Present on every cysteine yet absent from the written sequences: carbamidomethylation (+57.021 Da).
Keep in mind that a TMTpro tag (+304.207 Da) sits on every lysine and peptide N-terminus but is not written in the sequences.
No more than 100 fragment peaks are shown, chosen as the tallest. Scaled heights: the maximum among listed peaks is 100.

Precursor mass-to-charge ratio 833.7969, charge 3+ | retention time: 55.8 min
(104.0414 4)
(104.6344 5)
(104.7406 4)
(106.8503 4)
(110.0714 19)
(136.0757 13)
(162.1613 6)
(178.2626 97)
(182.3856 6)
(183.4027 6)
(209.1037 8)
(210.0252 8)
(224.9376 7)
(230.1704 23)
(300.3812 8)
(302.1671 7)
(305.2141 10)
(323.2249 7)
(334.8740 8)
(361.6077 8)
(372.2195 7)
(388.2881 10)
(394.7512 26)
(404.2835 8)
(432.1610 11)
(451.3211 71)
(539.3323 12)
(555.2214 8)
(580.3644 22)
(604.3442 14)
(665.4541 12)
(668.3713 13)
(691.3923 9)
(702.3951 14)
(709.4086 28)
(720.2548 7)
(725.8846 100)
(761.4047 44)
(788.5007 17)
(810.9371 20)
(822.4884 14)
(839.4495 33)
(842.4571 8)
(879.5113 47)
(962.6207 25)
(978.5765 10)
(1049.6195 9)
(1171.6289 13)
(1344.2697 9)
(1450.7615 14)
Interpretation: VRIDQYQGADAVGLEEK (99%)
Modifications: only the fixed ones; Elemental formula: C97[13C]14H181N25[15N]4O35; Mass error: +2.5 ppm; Order taken from the database: R2-D4, Q5-Q7, G8-A9
Marked peaks: b10(2+) (725.88), y1 (451.32), y5 (879.51), b11(2+) (761.40), b13(2+) (839.45), y3 (709.41), b4(2+) (394.75), y2 (580.36), b12(2+) (810.94), b4 (788.50), b10 (1450.76), b7(2+) (604.34), y4 (822.49), b9(2+) (668.37), imm Y (136.08), intact tag (305.21), y6 (978.58), y3-H2O (691.39), y7 (1049.62), b1 (404.28)

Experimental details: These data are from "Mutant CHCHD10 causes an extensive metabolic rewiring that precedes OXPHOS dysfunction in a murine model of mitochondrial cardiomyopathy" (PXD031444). Derived from Mus musculus. Recorded for this sample: material: heart. Digested with trypsin. The fragmentation method was HCD, and the measurements were made on Orbitrap Fusion Lumos.